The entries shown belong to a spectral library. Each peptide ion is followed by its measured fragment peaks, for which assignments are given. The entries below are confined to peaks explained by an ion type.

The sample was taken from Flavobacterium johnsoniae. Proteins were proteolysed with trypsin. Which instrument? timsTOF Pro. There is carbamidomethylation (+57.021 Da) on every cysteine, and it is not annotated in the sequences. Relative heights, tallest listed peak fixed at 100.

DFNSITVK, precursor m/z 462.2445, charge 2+
235.108:42 a2
347.224:8 y3
377.147:12 b3
396.221:20 y7-NH3^2
453.245:8 parent-H2O^2
460.320:16 y4
464.186:7 b4
547.342:36 y5
644.352:43 y6-NH3
661.382:100 y6
Estimated confidence: strong

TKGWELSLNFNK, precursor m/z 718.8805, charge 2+
230.150:1 b2
408.225:2 y3
522.266:5 y4
602.295:4 b5
635.352:2 y5
715.375:4 b6
722.383:7 y6
802.410:2 b7
818.444:3 y7-NH3
835.470:4 y7
915.495:3 b8
964.513:3 y8
1150.584:2 y9
1176.615:2 b10
1207.622:4 y10
1335.705:3 y11
1436.755:100 parent
Estimated confidence: very strong